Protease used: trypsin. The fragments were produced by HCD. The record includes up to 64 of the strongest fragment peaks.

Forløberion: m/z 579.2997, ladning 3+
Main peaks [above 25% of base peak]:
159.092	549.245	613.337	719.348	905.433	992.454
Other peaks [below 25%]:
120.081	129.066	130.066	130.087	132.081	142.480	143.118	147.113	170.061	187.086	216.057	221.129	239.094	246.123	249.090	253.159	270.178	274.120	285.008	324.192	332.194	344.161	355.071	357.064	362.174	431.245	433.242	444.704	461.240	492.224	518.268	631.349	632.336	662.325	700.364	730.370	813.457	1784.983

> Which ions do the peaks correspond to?
- y7, 719.348
- immonium W, 159.092
- y5, 549.245
- b6-H2O, 613.337
- y9, 992.454
- y8, 905.433
- b6, 631.349
- y6, 662.325
- b4, 461.240
- b3, 362.174
- y8-NH3 2+, 444.704
- b2, 249.090
- y4, 492.224
- b5, 518.268
- y3, 332.194
- internal-SW-CO, 246.123
- internal-SW, 274.120
- b3-H2O, 344.161
- b8-H2O, 813.457
- y1-NH3, 130.087
- y1, 147.113

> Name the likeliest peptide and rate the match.
M[Oxidation]TLVGIISWGLGC[Carbamidomethyl]GQK
Confidence: 0.99

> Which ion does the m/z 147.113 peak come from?
The identity of the m/z 147.113 peak is y1: the last residue (K), charge 1+.

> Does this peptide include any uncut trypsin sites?
None.